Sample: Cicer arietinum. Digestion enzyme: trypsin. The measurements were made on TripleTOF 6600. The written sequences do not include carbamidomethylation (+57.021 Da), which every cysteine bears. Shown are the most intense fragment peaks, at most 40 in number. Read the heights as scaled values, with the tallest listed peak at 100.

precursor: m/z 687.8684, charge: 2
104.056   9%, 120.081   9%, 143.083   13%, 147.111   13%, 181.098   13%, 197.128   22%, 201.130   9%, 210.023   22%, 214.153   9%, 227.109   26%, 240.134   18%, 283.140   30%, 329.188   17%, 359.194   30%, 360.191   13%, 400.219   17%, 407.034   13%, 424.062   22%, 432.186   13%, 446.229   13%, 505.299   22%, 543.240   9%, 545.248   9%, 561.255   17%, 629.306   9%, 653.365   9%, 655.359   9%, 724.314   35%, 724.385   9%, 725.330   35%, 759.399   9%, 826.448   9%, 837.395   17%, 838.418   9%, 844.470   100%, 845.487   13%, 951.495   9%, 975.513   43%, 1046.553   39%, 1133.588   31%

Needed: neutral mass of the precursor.
It comes to 1373.722 Da, via (m/z − 1.00728) × 2.

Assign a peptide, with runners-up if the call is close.
AAVSAMPELLSSAK
Probability: 0.99

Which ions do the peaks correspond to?
143.083: b2, 147.111: y1, 214.153: a3, 329.188: b4, 359.194: int(LSSA), 400.219: b5, 505.299: y5, 844.470: y8, 975.513: y9, 1046.553: y10, 1133.588: y11

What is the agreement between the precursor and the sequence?
A theoretical m/z of 687.8685 puts the error at -0.1 ppm.

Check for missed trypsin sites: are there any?
None present.